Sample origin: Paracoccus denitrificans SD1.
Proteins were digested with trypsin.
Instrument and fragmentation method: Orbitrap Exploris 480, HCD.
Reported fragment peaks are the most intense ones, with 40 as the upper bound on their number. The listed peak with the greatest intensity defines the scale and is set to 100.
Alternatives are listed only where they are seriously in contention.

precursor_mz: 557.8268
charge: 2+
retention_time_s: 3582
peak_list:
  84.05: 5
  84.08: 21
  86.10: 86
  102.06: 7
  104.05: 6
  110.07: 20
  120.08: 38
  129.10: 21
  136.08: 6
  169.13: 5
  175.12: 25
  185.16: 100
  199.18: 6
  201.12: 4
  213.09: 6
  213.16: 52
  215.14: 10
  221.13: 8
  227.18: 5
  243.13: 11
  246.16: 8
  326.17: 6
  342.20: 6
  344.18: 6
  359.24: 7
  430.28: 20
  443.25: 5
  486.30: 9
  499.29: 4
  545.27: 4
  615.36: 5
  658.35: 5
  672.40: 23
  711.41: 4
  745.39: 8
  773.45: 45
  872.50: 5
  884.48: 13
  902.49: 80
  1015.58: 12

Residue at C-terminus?
Arginine, symbol R.

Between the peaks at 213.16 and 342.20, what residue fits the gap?
A residue mass of 129.04, that of glutamate (E), matches the observed gap of 129.04.

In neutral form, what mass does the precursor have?
That works out to 1113.639 Da: (m/z − 1.00728) × 2.

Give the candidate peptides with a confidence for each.
1. VLETLEAIAR	99%

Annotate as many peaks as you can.
a2 at 185.16, immonium L/I at 86.10, y8 at 902.49, b2 at 213.16, y7 at 773.45, y1 at 175.12, y6 at 672.40, y4 at 430.28, y8-18 at 884.48, y9 at 1015.58, internal-LE at 243.13, internal-TL at 215.14, y2 at 246.16, y3 at 359.24, immonium E at 102.06, b3 at 342.20, internal-LET-18 at 326.17, internal-LET at 344.18, b4 at 443.25, immonium E-18 at 84.05, y9-18^2 at 499.29

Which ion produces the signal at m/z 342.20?
Identity of m/z 342.20: b3 - the first 3 residues (VLE), charge 1+.

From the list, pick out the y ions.
y1, y2, y3, y4, y6, y7, y8 and y9.

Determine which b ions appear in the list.
b2, b3 and b4.